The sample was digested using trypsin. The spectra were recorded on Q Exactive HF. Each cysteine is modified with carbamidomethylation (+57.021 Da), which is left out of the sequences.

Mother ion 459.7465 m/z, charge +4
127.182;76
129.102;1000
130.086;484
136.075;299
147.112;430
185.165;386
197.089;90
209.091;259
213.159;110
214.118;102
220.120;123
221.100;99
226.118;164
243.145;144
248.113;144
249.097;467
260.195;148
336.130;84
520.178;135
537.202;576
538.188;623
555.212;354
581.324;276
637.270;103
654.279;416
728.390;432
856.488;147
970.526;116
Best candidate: QHSSDVIVNKFTGYLK, 99%
Modifications: none | Theoretical neutral mass: 1834.9577 Da | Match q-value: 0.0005 | Observed mass: 1834.957 Da | Stretches of unproven order: Q1-D5, I7-V8, T12-Y14
Fragment matches:
129.102	y(1)-H2O
538.188	b(5)-NH3
537.202	b(5)-H2O
130.086	y(1)-NH3
249.097	b(2)-NH3
728.390	y(6)
147.112	y(1)
654.279	b(6)
185.165	int VI-CO
555.212	b(5)
136.075	imm(Y)
581.324	y(5)
260.195	y(2)
856.488	y(7)
243.145	int NK
248.113	b(2)-H2O
970.526	y(8)
213.159	int VI
214.118	int VN
336.130	b(3)-NH3